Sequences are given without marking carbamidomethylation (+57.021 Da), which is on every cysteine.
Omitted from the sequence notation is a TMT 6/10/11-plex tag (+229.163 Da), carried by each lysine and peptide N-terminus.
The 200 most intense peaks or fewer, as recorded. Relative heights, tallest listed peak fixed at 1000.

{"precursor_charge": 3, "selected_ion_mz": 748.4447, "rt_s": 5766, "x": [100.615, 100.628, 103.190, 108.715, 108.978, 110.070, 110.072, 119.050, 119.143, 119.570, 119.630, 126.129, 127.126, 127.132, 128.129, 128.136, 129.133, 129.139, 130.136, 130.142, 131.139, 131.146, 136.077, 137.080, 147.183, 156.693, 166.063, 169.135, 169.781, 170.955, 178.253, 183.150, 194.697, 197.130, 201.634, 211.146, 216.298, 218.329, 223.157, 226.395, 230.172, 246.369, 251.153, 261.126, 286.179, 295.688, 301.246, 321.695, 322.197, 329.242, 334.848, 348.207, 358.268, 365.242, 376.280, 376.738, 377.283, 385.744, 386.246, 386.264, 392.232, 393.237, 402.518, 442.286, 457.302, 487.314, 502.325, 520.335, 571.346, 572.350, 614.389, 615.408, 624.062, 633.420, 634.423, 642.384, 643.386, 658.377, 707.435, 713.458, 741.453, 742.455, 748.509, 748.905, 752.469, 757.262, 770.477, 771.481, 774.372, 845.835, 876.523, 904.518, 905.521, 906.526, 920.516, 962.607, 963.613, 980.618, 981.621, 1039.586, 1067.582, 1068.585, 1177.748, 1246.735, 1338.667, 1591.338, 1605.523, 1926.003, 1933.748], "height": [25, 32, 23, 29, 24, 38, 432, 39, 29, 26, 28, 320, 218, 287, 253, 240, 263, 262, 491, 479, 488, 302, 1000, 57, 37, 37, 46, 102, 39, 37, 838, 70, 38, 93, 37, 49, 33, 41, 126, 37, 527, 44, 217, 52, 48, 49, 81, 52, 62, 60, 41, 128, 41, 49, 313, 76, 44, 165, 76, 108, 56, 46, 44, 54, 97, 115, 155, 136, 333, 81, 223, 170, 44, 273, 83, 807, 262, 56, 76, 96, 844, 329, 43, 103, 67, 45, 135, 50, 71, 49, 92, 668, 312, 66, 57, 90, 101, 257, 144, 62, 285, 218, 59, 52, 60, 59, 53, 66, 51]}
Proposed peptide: none found
Neutral mass: 2242.312 Da

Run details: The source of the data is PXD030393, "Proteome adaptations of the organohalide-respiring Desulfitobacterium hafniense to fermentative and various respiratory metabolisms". Taxonomy: Desulfitobacterium hafniense DCB-2. Sample conditions: strain: DCB-2; material: cells; extract: OFF-Gel peptide fraction; fraction: 12. Digestion: trypsin. The spectra come from Orbitrap Fusion Lumos, and fragmentation was by HCD.